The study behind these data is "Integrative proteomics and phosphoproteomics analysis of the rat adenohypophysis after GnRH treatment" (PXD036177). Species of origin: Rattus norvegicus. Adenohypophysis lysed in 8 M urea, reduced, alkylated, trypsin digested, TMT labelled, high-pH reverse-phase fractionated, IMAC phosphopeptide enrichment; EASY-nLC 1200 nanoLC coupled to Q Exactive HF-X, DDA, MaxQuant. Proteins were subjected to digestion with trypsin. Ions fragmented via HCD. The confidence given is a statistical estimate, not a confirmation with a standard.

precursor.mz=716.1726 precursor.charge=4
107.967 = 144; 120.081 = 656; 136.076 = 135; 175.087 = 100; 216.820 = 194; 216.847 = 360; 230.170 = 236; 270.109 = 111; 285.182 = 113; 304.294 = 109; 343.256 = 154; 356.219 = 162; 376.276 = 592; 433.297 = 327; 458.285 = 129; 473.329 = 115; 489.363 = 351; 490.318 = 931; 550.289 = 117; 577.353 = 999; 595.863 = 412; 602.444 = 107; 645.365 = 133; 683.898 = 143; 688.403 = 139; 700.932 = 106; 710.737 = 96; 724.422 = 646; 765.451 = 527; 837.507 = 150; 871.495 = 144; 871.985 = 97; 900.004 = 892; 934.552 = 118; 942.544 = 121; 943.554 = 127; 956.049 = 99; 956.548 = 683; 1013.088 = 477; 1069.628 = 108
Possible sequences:
1) [+229.1629]-LDVEFK[+229.1629]PLEPDGILLFSGGK[+229.1629], firm
PTMs: a TMT 6/10/11-plex tag on the N-terminus, a TMT 6/10/11-plex tag on K6 and a TMT 6/10/11-plex tag on K20
Calculated monoisotopic mass: 2860.6559 Da
Error: +1.9 ppm
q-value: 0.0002
Observed mass: 2860.661 Da
Residues the ladder does not order: V3-K6, P7-L8, P10-D11
Fragment annotation: 120.081 imm(F); 230.170 cleaved tag; 270.109 internal PDG; 343.256 b1; 376.276 y1; 433.297 y2; 458.285 b2; 490.318 y3; 577.353 y4; 595.863 b6²⁺; 700.932 b8²⁺; 724.422 y5; 765.451 b9²⁺; 837.507 y6; 871.495 b11²⁺; 900.004 b12²⁺; 956.548 b13²⁺; 1013.088 b14²⁺; 1069.628 b15²⁺